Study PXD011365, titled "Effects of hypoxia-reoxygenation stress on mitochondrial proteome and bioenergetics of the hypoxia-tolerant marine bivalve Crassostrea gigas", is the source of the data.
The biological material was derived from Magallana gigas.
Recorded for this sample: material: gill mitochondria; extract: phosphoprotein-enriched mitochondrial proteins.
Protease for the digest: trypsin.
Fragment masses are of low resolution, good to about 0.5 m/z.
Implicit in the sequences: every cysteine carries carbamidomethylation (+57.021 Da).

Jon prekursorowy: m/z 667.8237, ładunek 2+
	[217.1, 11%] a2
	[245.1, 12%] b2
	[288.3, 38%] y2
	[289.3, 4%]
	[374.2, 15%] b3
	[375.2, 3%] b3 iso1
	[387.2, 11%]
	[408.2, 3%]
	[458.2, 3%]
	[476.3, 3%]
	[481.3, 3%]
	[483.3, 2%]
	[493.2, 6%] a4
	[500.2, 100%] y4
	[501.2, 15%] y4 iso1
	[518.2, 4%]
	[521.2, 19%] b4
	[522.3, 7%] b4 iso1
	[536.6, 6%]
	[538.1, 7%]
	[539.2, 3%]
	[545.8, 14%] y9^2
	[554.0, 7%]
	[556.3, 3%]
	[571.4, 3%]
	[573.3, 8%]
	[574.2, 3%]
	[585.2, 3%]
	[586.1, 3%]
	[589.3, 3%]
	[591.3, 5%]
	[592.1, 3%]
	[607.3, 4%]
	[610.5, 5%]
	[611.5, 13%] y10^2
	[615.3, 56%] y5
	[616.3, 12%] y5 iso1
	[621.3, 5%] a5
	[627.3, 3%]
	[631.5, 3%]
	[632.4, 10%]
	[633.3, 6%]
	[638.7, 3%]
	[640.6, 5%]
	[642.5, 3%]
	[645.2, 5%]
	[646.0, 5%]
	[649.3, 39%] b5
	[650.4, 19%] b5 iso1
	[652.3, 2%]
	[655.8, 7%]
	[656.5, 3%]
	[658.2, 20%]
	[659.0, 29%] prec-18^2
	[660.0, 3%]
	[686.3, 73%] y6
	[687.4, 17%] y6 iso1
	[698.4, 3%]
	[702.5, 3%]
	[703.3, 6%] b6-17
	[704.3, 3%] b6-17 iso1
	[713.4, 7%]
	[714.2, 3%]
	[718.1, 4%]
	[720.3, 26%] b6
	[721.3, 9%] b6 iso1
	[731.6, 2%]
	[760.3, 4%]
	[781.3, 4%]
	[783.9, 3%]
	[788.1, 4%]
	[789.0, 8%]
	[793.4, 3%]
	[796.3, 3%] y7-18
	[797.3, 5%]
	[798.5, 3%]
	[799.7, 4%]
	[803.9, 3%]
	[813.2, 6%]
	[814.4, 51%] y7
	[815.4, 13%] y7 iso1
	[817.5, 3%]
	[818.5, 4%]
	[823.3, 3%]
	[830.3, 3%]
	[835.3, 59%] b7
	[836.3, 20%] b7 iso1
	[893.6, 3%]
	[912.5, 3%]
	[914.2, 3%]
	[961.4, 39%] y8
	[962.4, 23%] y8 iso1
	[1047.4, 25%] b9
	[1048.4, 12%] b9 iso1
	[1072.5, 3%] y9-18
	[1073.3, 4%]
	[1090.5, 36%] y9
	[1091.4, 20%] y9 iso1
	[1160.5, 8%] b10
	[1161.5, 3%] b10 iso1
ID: IMEFQADPDIR
Certainty: near certain
Close rivals: n/a
Modified residues: none | Formula: C58H91N15O19S